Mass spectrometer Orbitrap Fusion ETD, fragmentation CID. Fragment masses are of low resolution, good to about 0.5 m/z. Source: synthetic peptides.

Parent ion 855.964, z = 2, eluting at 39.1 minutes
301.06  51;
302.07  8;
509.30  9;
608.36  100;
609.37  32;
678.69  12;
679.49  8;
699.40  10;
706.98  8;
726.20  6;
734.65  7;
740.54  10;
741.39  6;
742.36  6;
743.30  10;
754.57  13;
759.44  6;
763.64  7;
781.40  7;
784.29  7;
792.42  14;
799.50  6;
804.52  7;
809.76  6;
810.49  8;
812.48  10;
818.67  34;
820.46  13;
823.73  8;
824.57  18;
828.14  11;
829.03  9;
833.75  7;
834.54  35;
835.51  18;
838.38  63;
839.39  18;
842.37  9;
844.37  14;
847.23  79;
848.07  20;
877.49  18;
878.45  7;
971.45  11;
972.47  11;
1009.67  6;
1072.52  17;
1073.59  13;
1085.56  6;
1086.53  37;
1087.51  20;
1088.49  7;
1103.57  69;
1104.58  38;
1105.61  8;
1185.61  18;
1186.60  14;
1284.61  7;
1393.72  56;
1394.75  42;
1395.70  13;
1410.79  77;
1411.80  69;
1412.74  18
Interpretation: QGLQVLTHPEPPLPQG [secure, 99%]
Elemental formula: C77H123N21O23 | Share of listed intensity explained: 73% | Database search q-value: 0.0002 | Peptide ends: one end was not made by the enzyme
Labelled peaks: {"y3": 301.06, "b5-NH3": 509.30, "y6": 608.36, "y6 13C": 609.37, "y13²⁺": 706.98, "b7": 740.54, "b7 13C": 741.39, "b14²⁺ or y14-H2O²⁺": 754.57, "y14²⁺": 763.64, "y15²⁺": 792.42, "b15²⁺": 818.67, "y8": 834.54, "y8 13C": 835.51, "precursor-H2O²⁺": 847.23, "b8": 877.49, "b8 13C": 878.45, "y9": 971.45, "y10": 1072.52, "y10 13C": 1073.59, "b10-H2O": 1085.56, "b10-NH3": 1086.53, "b10-NH3 13C": 1087.51, "b10": 1103.57, "b10 13C": 1104.58, "y11": 1185.61, "y11 13C": 1186.60, "y12": 1284.61, "b13-NH3": 1393.72, "b13-NH3 13C": 1394.75, "b13": 1410.79, "b13 13C": 1411.80, "y13": 1412.74}